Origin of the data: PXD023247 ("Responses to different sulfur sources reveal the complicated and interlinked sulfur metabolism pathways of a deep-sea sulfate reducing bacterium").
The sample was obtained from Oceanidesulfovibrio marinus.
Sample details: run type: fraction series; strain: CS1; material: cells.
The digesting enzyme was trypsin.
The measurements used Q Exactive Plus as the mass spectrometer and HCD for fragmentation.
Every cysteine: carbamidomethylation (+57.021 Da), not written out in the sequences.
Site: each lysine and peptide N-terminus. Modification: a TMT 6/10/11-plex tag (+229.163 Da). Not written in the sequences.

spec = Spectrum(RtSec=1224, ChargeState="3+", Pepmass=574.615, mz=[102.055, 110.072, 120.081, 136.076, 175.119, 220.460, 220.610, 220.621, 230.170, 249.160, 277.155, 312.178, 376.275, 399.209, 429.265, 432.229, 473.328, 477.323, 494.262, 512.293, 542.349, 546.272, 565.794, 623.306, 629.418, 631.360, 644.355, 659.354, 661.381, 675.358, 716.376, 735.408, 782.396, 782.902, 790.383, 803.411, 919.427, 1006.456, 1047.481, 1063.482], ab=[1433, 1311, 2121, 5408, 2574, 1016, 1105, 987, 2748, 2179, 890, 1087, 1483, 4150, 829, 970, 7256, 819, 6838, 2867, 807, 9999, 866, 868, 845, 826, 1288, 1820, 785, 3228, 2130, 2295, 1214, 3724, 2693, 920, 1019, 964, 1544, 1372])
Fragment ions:
- 175.119: y1+
- 312.178: y2+
- 399.209: y3+
- 512.293: y4+
- 675.358: y5+
- 790.383: y6+
- 919.427: y7+
- 1006.456: y8+
- 1063.482: y9+
- 432.229: b2+
- 546.272: b3+
- 659.354: b4+
- 716.376: b5+
- 803.411: b6+
- 1047.481: b8+
- 631.360: a4+
- 249.160: internal YL-CO
- 277.155: internal YL
- 102.055: imm(E)
- 110.072: imm(H)
- 136.076: imm(Y)
- 230.170: cleaved tag
Best candidate: DSNLGSEDYLSHR (prob. 99%)
Modified residues: only the fixed ones | Theoretical neutral mass: 1720.8219 Da | Share of listed intensity explained: 60% | Bonds covered: 11 of 12 | Protein: Beta-barrel porin 2 (E8L03_20175, A0ABX6NK90) | Neutral mass: 1720.823 Da | Order not fixed by the main ion series: D1-S2